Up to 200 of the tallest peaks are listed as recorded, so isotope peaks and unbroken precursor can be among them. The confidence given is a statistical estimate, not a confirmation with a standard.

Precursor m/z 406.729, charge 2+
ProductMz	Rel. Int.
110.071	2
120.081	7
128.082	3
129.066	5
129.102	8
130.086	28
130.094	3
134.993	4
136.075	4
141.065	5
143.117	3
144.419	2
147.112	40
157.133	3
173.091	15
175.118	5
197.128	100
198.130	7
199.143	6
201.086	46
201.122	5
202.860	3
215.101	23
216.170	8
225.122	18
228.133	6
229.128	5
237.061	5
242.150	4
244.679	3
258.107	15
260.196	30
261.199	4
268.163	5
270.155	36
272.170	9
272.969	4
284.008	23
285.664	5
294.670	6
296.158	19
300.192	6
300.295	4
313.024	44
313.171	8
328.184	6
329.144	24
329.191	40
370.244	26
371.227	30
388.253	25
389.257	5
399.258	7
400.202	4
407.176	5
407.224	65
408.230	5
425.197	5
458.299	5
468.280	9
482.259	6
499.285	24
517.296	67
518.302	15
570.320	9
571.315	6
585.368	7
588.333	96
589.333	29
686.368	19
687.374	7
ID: [-17.0265]-QLAEQIK
ID confidence: 99%
Other possibilities: none
Modified residues: cyclisation to pyroglutamate on the N-terminus
Chemical formula: C36H61N9O12
Calculated monoisotopic mass: 811.4440 Da
Bonds covered: 5 of 6
Source protein: Protein sel-1 homolog 3 (SEL1L3, Q68CR1)
Location: 439-445
Protein's organism: Homo sapiens
Assignments: 147.112 y1, 260.196 y2, 388.253 y3, 517.296 y4, 588.333 y5, 294.670 y5^2, 225.122 b2, 296.158 b3, 425.197 b4, 129.102 y1-H2O, 130.086 y1-NH3, 370.244 y3-H2O, 371.227 y3-NH3, 499.285 y4-H2O, 570.320 y5-H2O, 285.664 y5-H2O^2, 197.128 a2, 268.163 a3, 173.091 int(AE-CO), 201.086 int(AE), 242.150 int(QI), 258.107 int(EQ), 329.144 int(AEQ), 198.130 a2 13C, 261.199 y2 13C, 389.257 y3 13C, 518.302 y4 13C, 589.333 y5 13C

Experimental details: Organism of origin: Homo sapiens. For digestion, trypsin was used. The fragmentation method was HCD.